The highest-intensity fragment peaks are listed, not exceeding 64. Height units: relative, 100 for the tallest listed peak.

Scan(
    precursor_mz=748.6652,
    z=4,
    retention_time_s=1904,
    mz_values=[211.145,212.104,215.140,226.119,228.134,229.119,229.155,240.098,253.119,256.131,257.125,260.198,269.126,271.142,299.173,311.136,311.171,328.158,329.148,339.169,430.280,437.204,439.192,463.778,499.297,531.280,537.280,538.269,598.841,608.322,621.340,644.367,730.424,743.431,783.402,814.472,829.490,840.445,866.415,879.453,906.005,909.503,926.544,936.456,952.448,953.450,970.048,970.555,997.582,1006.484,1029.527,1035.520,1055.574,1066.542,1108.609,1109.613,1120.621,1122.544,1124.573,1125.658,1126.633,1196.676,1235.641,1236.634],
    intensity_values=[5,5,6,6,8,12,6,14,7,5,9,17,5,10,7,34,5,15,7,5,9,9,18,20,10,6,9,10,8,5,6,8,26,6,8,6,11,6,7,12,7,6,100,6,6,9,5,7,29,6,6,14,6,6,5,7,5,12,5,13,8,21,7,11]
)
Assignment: QAQQVAQEAVKSTVDLVAQAPVGKDRAAL
Match confidence: 90%
PTMs: none; Formula: C128H219N39O43; Theoretical neutral mass: 2990.6149 Da; Mass error: +5.6 ppm; Intensity explained: 68%; Backbone bonds with an ion: 10 of 28; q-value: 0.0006; Protein: DUF4398 domain-containing protein (NITMOv2_0279, A0A0K2G6Y9); Residues: 113-141
Interpreted peaks: 926.544: y9, 311.136: b3-NH3, 997.582: y10, 730.424: y7, 1196.676: y12, 463.778: y9++, 439.192: b4-NH3, 328.158: b3, 1035.520: b10-H2O, 1125.658: y11, 229.119: int DL, 829.490: y8, 538.269: b5-NH3, 271.142: int AQA, 499.297: y10++, 537.280: b5-H2O, 257.125: int QQ, 430.280: y4, 783.402: b15-H2O++, 598.841: y12++, 228.134: int QV, 299.173: int QVA, 1109.613: y11-NH3 isotope, 866.415: b8-NH3, 970.555: y19++ isotope, 906.005: y18++, 329.148: int AQE, 840.445: b16-NH3++, 936.456: b9-H2O, 909.503: y9-NH3, 1108.609: y11-NH3, 970.048: y19++, 608.322: b6-H2O

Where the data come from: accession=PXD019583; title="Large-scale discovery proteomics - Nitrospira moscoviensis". The sample analysed here came from Nitrospira moscoviensis. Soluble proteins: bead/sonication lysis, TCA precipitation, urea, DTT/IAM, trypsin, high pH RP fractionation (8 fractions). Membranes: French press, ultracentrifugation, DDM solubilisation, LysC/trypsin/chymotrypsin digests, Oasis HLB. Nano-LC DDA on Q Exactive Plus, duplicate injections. Sample details: strain: M-1; genome: NZ_CP011801.1; material: cells; medium: NOB mineral salts medium with nitrite; setting: membrane bioreactor, steady state; extract: membrane protein fraction (DDM solubilised). Peptides were generated by digestion with chymotrypsin.